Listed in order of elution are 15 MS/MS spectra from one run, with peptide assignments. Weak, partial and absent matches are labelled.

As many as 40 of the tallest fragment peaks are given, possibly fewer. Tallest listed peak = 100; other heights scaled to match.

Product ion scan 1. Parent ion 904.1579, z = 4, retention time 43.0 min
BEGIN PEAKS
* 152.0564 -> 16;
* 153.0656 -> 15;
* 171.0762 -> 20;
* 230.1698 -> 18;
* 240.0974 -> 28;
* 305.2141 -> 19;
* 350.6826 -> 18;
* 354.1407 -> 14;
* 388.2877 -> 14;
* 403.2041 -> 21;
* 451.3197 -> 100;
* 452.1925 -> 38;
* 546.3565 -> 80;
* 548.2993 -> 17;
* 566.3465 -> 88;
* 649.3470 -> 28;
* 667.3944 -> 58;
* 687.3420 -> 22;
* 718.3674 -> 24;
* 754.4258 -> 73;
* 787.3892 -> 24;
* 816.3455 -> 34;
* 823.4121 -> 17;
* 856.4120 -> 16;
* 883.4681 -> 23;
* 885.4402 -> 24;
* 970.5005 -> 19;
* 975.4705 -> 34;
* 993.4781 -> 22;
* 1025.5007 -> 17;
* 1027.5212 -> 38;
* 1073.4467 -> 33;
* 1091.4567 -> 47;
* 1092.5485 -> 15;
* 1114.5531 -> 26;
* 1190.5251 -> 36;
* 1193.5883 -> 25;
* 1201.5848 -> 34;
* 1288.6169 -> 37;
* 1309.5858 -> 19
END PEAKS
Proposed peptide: [TMTpro]-S[Phospho]SSTSSSTVTSSAGSEQQNQSSSGSESTDK[TMTpro]
Confidence: tentative
Next best: [TMTpro]-SS[Phospho]STSSSTVTSSAGSEQQNQSSSGSESTDK[TMTpro] (speculative); [TMTpro]-SSS[Phospho]TSSSTVTSSAGSEQQNQSSSGSESTDK[TMTpro] (speculative)
Localization is not certain.
Peak labels for the first candidate: whole tag at 305.21 | y(1) at 451.32 | b(3)-H3PO4 at 548.30 | y(2) at 566.35 | b(4)-H3PO4 at 649.35 | y(3) at 667.39 | y(4) at 754.43 | b(5)-H2O at 816.35 | b(6)-H3PO4 at 823.41 | y(5) at 883.47 | y(6) at 970.50 | y(7) at 1027.52 | b(8)-H2O at 1091.46 | y(8) at 1114.55 | b(9)-H2O at 1190.53 | y(9) at 1201.58 | y(10) at 1288.62 | b(10) at 1309.59

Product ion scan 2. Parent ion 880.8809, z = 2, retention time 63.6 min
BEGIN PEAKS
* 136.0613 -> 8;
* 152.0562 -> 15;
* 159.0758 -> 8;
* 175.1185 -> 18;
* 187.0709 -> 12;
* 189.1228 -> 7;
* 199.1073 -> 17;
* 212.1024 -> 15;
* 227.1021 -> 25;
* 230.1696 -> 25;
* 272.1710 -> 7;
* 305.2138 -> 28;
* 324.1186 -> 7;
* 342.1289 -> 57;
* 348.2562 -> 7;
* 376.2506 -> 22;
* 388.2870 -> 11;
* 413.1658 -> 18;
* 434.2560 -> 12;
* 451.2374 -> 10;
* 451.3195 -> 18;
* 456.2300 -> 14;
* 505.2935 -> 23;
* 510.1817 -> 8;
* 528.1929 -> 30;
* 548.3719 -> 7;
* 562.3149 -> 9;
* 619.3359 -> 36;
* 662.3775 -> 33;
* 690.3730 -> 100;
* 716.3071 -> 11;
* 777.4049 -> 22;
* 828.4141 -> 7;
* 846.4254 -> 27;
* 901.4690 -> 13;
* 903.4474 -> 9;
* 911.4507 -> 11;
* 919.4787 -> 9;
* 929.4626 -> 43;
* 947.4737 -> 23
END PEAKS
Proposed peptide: [TMTpro]-AEGGASST[Phospho]PEDADGI
Confidence: tentative
Next best: [TMTpro]-AEGGASS[Phospho]TPEDADGI (tentative)
Localization is not certain.
Peak labels for the first candidate: y(2) at 189.12 | whole tag at 305.21 | int PED-H2O at 324.12 | int PED at 342.13 | a(1) at 348.26 | b(1) at 376.25 | int PEDA at 413.17 | b(2) at 505.29 | int PEDAD at 528.19 | b(3) at 562.31 | b(4) at 619.34 | a(5) at 662.38 | b(5) at 690.37 | y(7) at 716.31 | b(6) at 777.40 | b(7)-H2O at 846.43 | b(8)-H3PO4 at 947.47

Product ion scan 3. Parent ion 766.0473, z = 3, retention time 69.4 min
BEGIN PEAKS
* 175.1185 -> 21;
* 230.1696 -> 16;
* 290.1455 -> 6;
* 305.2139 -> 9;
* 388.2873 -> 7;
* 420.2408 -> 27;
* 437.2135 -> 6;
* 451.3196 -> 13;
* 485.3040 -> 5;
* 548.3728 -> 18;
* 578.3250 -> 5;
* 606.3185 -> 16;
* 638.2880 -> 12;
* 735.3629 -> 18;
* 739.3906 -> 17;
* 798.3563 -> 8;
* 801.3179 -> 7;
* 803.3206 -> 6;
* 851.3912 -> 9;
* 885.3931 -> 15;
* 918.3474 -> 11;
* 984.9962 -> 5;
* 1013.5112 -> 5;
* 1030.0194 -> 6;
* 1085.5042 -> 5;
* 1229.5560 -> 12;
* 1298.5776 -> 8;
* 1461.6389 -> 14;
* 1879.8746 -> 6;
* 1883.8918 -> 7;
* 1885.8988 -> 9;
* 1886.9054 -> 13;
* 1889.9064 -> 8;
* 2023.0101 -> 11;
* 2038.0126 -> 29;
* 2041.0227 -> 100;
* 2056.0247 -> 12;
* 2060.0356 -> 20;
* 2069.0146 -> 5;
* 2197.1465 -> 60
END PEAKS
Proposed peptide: [TMTpro]-K[TMTpro]YS[Phospho]GSSLSNMGAYSR
Confidence: firm
Peak labels: y(1) at 175.12 | whole tag at 305.21 | b(3)-H3PO4^2 at 485.30 | b(5)^2 at 606.32 | y(7) at 798.36 | y(8) at 885.39 | y(10) at 1085.50 | y(12) at 1229.56 | y(13)-H3PO4 at 1298.58 | y(14)-H3PO4 at 1461.64

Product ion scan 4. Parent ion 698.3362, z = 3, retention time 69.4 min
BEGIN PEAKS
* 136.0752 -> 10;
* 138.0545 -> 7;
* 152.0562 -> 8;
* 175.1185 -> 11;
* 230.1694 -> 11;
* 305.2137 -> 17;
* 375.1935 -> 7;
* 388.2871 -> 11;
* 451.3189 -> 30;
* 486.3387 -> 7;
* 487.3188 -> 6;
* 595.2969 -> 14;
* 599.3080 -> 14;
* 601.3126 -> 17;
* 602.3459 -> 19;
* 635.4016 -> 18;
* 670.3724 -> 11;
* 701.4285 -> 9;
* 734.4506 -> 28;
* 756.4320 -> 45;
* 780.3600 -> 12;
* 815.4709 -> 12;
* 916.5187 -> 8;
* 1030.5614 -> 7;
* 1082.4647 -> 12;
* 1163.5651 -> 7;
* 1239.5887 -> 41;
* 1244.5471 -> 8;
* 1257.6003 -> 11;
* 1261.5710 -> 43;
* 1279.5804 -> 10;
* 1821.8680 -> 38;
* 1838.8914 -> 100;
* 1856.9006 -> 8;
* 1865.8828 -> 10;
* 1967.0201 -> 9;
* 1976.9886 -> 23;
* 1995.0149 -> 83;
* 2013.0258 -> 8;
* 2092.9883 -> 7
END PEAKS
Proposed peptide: [TMTpro]-S[Phospho]LDM[Oxidation]TDNTNSQLVVR
Confidence: good
Peak labels: y(1) at 175.12 | whole tag at 305.21 | y(4) at 486.34 | b(2)-H3PO4 at 487.32 | b(3)-H3PO4 at 602.35 | y(6) at 701.43 | y(7) at 815.47 | y(8) at 916.52 | y(9) at 1030.56 | precursor at 2092.99

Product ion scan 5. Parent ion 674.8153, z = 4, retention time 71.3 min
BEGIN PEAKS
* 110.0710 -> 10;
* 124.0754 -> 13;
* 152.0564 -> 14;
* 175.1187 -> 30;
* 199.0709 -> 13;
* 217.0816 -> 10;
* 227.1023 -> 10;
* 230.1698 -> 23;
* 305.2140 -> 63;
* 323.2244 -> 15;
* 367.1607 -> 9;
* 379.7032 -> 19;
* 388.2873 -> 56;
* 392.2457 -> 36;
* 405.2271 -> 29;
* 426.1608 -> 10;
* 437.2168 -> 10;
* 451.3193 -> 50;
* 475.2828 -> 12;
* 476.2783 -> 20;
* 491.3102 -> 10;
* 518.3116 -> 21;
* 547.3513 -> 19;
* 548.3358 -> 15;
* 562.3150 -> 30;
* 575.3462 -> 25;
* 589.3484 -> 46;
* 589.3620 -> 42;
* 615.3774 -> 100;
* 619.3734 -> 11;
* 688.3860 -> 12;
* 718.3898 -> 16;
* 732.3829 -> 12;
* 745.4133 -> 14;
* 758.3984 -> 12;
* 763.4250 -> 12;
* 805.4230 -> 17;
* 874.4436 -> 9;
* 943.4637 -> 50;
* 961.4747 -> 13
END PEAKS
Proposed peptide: [TMTpro]-STS[Phospho]VDDTDK[TMTpro]SS[Phospho]SEAIMVR
Confidence: speculative
Next best: [TMTpro]-ST[Phospho]SVDDTDK[TMTpro]SS[Phospho]SEAIMVR (speculative); [TMTpro]-STSVDDT[Phospho]DK[TMTpro]SS[Phospho]SEAIMVR (speculative); [TMTpro]-STS[Phospho]VDDTDK[TMTpro]S[Phospho]SSEAIMVR (speculative)
Localization is not certain.
Peak labels for the first candidate: y(1) at 175.12 | whole tag at 305.21 | b(1) at 392.25 | y(3) at 405.23 | b(2)-H2O at 475.28 | y(4) at 518.31 | b(3)-H3PO4 at 562.32 | y(5) at 589.35 | y(6) at 718.39 | y(7) at 805.42 | y(8)-H3PO4 at 874.44 | y(9)-H3PO4 at 961.47

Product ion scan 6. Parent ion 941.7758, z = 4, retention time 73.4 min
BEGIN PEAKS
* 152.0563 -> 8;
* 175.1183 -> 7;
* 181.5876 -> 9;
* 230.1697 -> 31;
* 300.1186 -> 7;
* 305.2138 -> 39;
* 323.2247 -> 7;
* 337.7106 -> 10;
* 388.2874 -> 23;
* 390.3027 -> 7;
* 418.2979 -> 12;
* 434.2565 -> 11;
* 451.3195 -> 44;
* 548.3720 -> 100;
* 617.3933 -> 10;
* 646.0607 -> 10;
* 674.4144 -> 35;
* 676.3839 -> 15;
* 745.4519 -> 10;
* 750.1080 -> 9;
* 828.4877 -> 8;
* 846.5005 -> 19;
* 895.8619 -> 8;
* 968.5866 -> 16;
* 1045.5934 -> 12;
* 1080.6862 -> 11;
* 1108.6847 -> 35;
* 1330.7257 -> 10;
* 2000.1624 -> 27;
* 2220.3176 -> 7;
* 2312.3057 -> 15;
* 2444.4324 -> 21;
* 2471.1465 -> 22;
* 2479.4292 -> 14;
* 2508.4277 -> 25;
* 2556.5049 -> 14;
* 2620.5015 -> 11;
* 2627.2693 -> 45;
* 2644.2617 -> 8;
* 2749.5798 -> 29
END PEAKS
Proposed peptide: [TMTpro]-ELEK[TMTpro]PM[Oxidation]QSK[TMTpro]PQSPVIQATAGS[Phospho]PK[TMTpro]
Confidence: firm
Peak labels: whole tag at 305.21 | y(4)-H3PO4^2 at 337.71 | b(1) at 434.26 | y(1) at 451.32 | y(2) at 548.37 | y(3)-H3PO4 at 617.39 | y(4)-H3PO4 at 674.41 | b(3) at 676.38 | y(5)-H3PO4 at 745.45 | y(6)-H3PO4 at 846.50 | y(8)-H3PO4 at 1045.59 | a(4) at 1080.69 | b(4) at 1108.68 | b(9) at 2000.16 | b(12) at 2312.31 | b(14)-CH4SO at 2444.43 | b(14) at 2508.43 | b(16) at 2749.58

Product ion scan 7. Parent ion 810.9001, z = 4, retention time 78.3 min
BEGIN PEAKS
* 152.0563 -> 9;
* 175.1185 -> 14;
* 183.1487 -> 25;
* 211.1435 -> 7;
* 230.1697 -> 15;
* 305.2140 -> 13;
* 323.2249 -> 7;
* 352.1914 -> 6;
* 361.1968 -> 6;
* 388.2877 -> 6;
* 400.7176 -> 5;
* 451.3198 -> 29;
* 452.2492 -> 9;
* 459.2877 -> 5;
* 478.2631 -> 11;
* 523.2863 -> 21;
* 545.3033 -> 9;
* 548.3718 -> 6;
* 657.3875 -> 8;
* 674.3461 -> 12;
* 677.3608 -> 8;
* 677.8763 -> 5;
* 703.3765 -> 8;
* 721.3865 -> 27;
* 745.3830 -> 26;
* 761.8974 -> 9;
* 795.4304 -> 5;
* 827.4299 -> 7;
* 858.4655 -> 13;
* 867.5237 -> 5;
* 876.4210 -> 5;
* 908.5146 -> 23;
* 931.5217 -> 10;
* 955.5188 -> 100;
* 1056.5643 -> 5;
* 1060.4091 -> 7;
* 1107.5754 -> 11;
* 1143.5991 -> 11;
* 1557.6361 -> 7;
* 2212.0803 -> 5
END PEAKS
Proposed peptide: [TMTpro]-M[Oxidation]APTPIPTRS[Phospho]PSDSSTASTPIAEQIER
Confidence: good
Next best: [TMTpro]-M[Oxidation]APTPIPT[Phospho]RSPSDSSTASTPIAEQIER (speculative)
Localization is not certain.
Peak labels for the first candidate: y(1) at 175.12 | int PI-CO at 183.15 | int PI at 211.14 | whole tag at 305.21 | b(1) at 452.25 | b(2)-CH4SO at 459.29 | y(8)^2 at 478.26 | b(2) at 523.29 | y(4) at 545.30 | b(4)-CH4SO at 657.39 | y(5) at 674.35 | b(10)-H3PO4^2 at 677.88 | b(4)-H2O at 703.38 | b(4) at 721.39 | y(6) at 745.38 | b(13)-H3PO4^2 at 827.43 | y(7) at 858.47 | b(6)-CH4SO at 867.52 | b(13)^2 at 876.42 | b(6) at 931.52 | y(8) at 955.52 | y(9) at 1056.56 | y(10) at 1143.60 | y(21)-H3PO4 at 2212.08

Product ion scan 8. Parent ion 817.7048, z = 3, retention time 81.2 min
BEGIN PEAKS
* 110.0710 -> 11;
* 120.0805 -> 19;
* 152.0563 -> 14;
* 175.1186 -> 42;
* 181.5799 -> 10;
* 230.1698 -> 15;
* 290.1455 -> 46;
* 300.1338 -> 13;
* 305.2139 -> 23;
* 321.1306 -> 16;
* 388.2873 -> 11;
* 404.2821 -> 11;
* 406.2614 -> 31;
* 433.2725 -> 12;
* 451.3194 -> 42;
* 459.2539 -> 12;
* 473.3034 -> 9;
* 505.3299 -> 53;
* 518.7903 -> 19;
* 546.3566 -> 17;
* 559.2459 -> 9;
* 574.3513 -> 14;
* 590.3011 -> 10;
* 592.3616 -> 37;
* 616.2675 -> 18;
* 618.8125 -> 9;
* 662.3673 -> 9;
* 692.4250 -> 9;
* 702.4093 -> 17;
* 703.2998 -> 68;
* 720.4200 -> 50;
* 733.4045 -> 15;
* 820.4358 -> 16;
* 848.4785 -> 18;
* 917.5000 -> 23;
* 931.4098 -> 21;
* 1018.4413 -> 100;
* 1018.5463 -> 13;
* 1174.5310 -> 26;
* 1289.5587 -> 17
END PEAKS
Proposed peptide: [TMTpro]-TVSQQS[Phospho]FDGVSLDSGGPDDR
Confidence: firm
Peak labels: imm F at 120.08 | y(1) at 175.12 | y(2) at 290.15 | whole tag at 305.21 | b(1) at 406.26 | b(2) at 505.33 | y(5) at 559.25 | b(3)-H2O at 574.35 | b(3) at 592.36 | y(6) at 616.27 | a(4) at 692.43 | b(4)-H2O at 702.41 | y(7) at 703.30 | b(4) at 720.42 | b(5) at 848.48 | b(6)-H3PO4 at 917.50 | y(9) at 931.41 | y(10) at 1018.44 | y(12) at 1174.53 | y(13) at 1289.56

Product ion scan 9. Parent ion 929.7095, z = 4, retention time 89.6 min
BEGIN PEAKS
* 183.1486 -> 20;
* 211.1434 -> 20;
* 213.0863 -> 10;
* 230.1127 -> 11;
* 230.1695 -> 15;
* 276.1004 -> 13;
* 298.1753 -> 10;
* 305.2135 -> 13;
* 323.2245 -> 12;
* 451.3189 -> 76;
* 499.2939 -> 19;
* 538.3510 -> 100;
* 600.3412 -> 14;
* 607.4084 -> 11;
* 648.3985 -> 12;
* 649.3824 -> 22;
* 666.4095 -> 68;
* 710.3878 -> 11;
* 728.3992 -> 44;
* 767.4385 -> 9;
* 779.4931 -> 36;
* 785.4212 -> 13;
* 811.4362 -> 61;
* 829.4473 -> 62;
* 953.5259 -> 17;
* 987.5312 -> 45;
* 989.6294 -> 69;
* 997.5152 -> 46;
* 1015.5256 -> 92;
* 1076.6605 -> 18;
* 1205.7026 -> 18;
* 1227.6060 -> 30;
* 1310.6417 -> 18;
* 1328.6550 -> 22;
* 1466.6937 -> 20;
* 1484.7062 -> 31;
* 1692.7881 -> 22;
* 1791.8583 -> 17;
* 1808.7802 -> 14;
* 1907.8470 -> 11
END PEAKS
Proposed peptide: [TMTpro]-GHTQTWPDTSS[Phospho]PEVM[Oxidation]QTQVESPLLQSK[TMTpro]
Confidence: fair
Next best: [TMTpro]-GHTQTWPDTS[Phospho]SPEVM[Oxidation]QTQVESPLLQSK[TMTpro] (speculative)
Localization is not certain.
Peak labels for the first candidate: int PL-CO at 183.15 | int PL at 211.14 | int PD at 213.09 | int TQ at 230.11 | int M[Oxidation]Q at 276.10 | int SPL at 298.18 | whole tag at 305.21 | y(1) at 451.32 | b(2) at 499.29 | y(2) at 538.35 | b(3) at 600.34 | y(3)-H2O at 648.40 | y(3)-NH3 at 649.38 | y(3) at 666.41 | b(4)-H2O at 710.39 | b(4) at 728.40 | y(11)^2 at 767.44 | y(4) at 779.49 | b(5)-H2O at 811.44 | b(5) at 829.45 | a(6) at 987.53 | y(6) at 989.63 | b(6)-H2O at 997.52 | b(6) at 1015.53 | y(7) at 1076.66 | y(8) at 1205.70 | b(8) at 1227.61 | b(9)-H2O at 1310.64 | b(9) at 1328.66 | b(11)-H3PO4 at 1484.71 | b(13) at 1808.78 | b(14) at 1907.85

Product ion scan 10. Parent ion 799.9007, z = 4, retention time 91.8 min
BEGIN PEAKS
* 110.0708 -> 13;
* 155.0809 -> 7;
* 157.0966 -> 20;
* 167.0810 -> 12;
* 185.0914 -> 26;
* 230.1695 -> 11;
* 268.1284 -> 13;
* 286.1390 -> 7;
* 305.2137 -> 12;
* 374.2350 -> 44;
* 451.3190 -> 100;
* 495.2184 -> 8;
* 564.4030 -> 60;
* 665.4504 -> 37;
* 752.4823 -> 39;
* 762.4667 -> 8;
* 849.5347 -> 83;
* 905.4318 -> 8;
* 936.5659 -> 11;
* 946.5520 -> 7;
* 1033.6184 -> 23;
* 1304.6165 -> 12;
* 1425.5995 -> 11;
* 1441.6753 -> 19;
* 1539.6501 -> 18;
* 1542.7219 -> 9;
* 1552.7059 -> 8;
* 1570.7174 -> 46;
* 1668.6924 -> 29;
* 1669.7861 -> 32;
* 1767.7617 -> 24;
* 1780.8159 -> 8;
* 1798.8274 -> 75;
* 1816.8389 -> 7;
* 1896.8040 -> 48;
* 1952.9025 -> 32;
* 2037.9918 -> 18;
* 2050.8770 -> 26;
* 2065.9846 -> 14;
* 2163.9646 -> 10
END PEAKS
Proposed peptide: [TMTpro]-S[Phospho]PGSGSQSSGWHEVEPGLPSPSTLK[TMTpro]
Confidence: good
Peak labels: imm H at 110.07 | int PG at 155.08 | int PS-CO at 157.10 | int PS-H2O at 167.08 | int PS at 185.09 | int PST-H2O at 268.13 | int PST at 286.14 | whole tag at 305.21 | y(1) at 451.32 | int HEVE at 495.22 | y(2) at 564.40 | y(3) at 665.45 | y(4) at 752.48 | y(5) at 849.53 | y(6) at 936.57 | y(7) at 1033.62 | b(11)-H3PO4 at 1304.62 | b(12)-H3PO4 at 1441.68 | b(12) at 1539.65 | b(13)-H3PO4 at 1570.72 | b(13) at 1668.69 | b(14)-H3PO4 at 1669.79 | b(14) at 1767.76 | b(15)-H3PO4 at 1798.83 | b(15) at 1896.80 | b(17)-H3PO4 at 1952.90 | b(17) at 2050.88 | b(18)-H3PO4 at 2065.98 | b(18) at 2163.96

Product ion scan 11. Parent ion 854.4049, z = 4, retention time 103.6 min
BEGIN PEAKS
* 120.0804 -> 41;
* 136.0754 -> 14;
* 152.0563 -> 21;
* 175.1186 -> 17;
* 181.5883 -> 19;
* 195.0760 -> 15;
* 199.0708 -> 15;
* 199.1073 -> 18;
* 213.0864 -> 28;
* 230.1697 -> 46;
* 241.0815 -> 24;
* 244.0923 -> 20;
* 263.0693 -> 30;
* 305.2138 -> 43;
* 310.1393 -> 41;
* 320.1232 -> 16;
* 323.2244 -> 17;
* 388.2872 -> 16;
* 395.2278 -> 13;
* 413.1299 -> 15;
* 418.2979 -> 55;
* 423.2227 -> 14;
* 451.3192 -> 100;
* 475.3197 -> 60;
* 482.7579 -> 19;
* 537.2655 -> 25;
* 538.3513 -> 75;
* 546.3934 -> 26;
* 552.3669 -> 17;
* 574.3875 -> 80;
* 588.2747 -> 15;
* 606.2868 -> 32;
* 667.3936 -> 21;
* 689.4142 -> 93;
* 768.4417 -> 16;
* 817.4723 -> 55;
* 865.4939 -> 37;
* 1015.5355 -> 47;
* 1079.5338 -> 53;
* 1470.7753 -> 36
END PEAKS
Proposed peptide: [TMTpro]-LGVDQM[Oxidation]DLFGDM[Oxidation]STPPDLNS[Phospho]PTESK[TMTpro]
Confidence: good
Next best: [TMTpro]-LGVDQM[Oxidation]DLFGDM[Oxidation]ST[Phospho]PPDLNSPTESK[TMTpro] (speculative)
Localization is not certain.
Peak labels for the first candidate: imm F at 120.08 | int TP at 199.11 | int PD at 213.09 | int DQ at 244.09 | int M[Oxidation]D at 263.07 | whole tag at 305.21 | int PPD at 310.14 | int FGD at 320.12 | b(1) at 418.30 | int PPDL at 423.22 | y(1) at 451.32 | b(2) at 475.32 | int PPDLN at 537.27 | y(2) at 538.35 | a(3) at 546.39 | b(3) at 574.39 | y(3) at 667.39 | b(4) at 689.41 | y(4) at 768.44 | b(5) at 817.47 | y(5) at 865.49 | b(7)-CH4SO at 1015.54 | b(7) at 1079.53 | y(11)-H3PO4 at 1470.78

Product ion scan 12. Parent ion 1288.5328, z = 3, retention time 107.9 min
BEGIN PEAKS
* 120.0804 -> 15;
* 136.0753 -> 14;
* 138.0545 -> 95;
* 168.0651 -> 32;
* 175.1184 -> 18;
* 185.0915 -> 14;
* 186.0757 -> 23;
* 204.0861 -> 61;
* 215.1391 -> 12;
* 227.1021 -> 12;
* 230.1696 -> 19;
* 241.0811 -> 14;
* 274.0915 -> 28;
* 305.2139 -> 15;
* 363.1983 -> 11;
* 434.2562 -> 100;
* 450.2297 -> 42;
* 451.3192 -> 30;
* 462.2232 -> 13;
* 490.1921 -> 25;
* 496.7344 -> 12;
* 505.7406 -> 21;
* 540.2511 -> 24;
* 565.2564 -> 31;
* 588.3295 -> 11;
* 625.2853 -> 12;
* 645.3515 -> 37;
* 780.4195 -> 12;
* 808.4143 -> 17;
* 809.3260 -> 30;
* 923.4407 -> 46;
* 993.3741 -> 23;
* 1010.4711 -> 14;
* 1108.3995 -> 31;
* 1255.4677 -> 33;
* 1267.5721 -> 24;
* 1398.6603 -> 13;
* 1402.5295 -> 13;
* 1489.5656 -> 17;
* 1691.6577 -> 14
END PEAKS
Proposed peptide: [TMTpro]-EPGGYDSSSTLMSSELETTSFFDS[Phospho]DEDDSTSR
Confidence: firm
Peak labels: imm F at 120.08 | imm Y at 136.08 | y(1) at 175.12 | int TL at 215.14 | whole tag at 305.21 | y(3) at 363.20 | b(1) at 434.26 | y(4) at 450.23 | int PGGYD at 490.19 | y(5) at 565.26 | b(3) at 588.33 | b(4) at 645.35 | a(5) at 780.42 | b(5) at 808.41 | y(7) at 809.33 | b(6) at 923.44 | y(9)-H3PO4 at 993.37 | b(7) at 1010.47 | y(10)-H3PO4 at 1108.40 | y(11)-H3PO4 at 1255.47 | b(10)-H2O at 1267.57 | b(11) at 1398.66 | y(12)-H3PO4 at 1402.53 | y(13)-H3PO4 at 1489.57 | y(15)-H3PO4 at 1691.66

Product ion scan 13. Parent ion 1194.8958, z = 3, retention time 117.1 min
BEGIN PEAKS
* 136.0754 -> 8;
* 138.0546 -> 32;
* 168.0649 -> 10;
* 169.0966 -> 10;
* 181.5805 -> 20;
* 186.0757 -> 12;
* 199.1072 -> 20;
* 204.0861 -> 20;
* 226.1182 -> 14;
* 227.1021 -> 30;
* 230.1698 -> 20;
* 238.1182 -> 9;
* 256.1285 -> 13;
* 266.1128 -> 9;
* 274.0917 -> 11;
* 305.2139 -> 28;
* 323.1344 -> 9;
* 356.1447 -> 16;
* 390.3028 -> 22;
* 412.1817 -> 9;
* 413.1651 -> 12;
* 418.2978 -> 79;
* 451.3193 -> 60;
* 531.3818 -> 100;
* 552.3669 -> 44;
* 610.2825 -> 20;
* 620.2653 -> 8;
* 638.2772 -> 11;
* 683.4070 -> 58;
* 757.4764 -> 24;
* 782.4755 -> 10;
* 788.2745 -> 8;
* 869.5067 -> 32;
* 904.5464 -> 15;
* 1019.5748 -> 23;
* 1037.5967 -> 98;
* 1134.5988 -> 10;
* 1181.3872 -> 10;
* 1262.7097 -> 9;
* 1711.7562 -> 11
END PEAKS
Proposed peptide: [TMTpro]-LLPEFDDS[Phospho]DYDDVPEEGPGAPASVMTK[TMTpro]
Confidence: firm
Peak labels: imm Y at 136.08 | int AP at 169.10 | int PE-CO at 199.11 | int PGA at 226.12 | int PE at 227.10 | int PAS-H2O at 238.12 | int PAS at 256.13 | whole tag at 305.21 | int PEE at 356.14 | a(1) at 390.30 | int PEEG at 413.17 | b(1) at 418.30 | y(1) at 451.32 | b(2) at 531.38 | y(2) at 552.37 | y(3) at 683.41 | b(4) at 757.48 | y(4) at 782.48 | y(5) at 869.51 | b(5) at 904.55 | b(6) at 1019.57 | y(7) at 1037.60 | b(7) at 1134.60 | y(10) at 1262.71 | b(12)-H3PO4 at 1711.76

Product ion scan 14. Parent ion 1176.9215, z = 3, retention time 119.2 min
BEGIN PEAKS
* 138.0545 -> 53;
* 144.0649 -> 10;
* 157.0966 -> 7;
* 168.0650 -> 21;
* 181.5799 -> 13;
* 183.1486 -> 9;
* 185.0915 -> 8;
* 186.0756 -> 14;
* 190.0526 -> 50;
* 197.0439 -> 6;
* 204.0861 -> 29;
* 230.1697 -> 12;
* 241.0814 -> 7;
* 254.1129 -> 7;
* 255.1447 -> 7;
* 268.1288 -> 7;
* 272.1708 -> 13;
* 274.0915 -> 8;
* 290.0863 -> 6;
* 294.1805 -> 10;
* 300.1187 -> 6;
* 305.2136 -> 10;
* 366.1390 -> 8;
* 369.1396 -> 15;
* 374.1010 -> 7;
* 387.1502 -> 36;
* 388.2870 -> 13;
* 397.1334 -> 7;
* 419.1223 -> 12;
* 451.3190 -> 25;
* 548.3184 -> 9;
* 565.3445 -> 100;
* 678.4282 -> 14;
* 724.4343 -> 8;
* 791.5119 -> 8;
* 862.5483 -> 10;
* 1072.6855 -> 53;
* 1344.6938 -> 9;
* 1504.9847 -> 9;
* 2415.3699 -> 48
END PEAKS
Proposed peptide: [Acetyl]-M[Oxidation]DNPSSDPLPSTLS[Phospho]GEEEK[TMTpro]PLALLPPVPR
Confidence: speculative
Next best: [Acetyl]-M[Oxidation]DNPSSDPLPS[Phospho]TLSGEEEK[TMTpro]PLALLPPVPR (speculative); [Acetyl]-M[Oxidation]DNPSSDPLPST[Phospho]LSGEEEK[TMTpro]PLALLPPVPR (speculative); [Acetyl]-M[Oxidation]DNPS[Phospho]SDPLPSTLSGEEEK[TMTpro]PLALLPPVPR (speculative)
Localization is not certain.
Peak labels for the first candidate: int PS-CO at 157.10 | int PS at 185.09 | b(1) at 190.05 | b(2)-CH4SO at 241.08 | y(2)-NH3 at 255.14 | y(2) at 272.17 | int PPV at 294.18 | int SDP at 300.12 | whole tag at 305.21 | int PSSD at 387.15 | b(3) at 419.12 | y(5)-NH3 at 548.32 | y(5) at 565.34 | y(6) at 678.43 | y(7) at 791.51 | y(8) at 862.55 | y(10) at 1072.69 | y(11) at 1504.98

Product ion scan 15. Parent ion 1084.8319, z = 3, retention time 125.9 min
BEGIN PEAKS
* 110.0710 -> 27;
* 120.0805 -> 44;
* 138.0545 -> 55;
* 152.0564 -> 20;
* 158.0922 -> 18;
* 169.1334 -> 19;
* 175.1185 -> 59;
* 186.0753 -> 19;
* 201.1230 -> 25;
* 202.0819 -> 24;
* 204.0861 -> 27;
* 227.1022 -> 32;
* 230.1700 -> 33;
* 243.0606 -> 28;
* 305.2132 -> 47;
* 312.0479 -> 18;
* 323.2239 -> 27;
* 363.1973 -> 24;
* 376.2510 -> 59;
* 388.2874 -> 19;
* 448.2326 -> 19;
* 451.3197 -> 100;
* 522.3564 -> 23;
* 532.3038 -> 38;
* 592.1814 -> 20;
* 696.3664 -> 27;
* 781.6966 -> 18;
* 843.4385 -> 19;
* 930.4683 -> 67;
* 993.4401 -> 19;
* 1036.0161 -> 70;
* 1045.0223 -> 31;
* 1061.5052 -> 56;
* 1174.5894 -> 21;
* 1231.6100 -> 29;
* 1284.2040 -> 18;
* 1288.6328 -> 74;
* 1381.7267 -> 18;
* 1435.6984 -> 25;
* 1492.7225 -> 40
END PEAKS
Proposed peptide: [TMTpro]-ASS[Phospho]PNSTVSNNSTEGFGGIMSFASSLYR
Confidence: fair
Next best: [TMTpro]-ASSPNS[Phospho]TVSNNSTEGFGGIMSFASSLYR (speculative); [TMTpro]-AS[Phospho]SPNSTVSNNSTEGFGGIMSFASSLYR (speculative)
Localization is not certain.
Peak labels for the first candidate: imm F at 120.08 | y(1)-NH3 at 158.09 | y(1) at 175.12 | int TV at 201.12 | int NS at 202.08 | whole tag at 305.21 | b(1) at 376.25 | b(3)-H3PO4 at 532.30 | y(6) at 696.37 | y(7) at 843.44 | y(8) at 930.47 | y(9) at 1061.51 | y(10) at 1174.59 | y(11) at 1231.61 | y(12) at 1288.63 | y(13) at 1435.70 | y(14) at 1492.72

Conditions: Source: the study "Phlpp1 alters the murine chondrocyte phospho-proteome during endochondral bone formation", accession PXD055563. The sample is from Mus musculus. Sample details: material: chondrocytes; extract: phosphopeptide enriched (Fe-NTA); fraction: 08. Proteolysis was carried out with trypsin. Instrument | Orbitrap Fusion Lumos.